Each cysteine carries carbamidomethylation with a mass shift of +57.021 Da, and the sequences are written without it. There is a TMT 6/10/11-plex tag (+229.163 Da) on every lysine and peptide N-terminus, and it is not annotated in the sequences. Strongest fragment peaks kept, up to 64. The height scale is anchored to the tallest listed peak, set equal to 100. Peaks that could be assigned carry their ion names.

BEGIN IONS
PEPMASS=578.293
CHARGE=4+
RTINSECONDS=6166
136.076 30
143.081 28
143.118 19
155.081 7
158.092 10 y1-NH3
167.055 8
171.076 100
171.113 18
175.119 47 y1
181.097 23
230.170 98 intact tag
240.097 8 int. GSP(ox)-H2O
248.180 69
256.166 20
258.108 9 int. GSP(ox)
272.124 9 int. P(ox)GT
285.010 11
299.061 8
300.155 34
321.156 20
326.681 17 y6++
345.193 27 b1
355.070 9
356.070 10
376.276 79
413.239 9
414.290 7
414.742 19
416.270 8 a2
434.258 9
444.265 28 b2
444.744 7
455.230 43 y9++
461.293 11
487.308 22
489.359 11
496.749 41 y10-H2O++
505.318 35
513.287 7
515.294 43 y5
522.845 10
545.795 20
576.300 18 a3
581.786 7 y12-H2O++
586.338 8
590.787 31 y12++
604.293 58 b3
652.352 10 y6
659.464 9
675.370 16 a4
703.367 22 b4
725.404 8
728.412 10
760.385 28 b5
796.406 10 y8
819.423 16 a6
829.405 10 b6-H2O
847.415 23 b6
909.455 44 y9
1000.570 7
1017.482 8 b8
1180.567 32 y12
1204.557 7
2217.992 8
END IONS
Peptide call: DVCVGSP(ox)GIP(ox)GTP(ox)GSHGLP(ox)GR - low

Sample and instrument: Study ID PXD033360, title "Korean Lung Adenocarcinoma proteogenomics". Origin (species): Homo sapiens. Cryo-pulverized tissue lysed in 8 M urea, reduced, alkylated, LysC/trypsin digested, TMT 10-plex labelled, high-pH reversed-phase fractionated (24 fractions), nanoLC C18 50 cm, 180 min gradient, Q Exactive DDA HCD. Sample conditions: material: lung tissue; clinical group: never-smoker lung adenocarcinoma without EGFR or ALK alteration; extract: tryptic peptides, high-pH reversed-phase fraction, global proteome; fraction: 4. Proteins were digested with trypsin. Fragmentation was carried out by HCD, with Q Exactive as the instrument.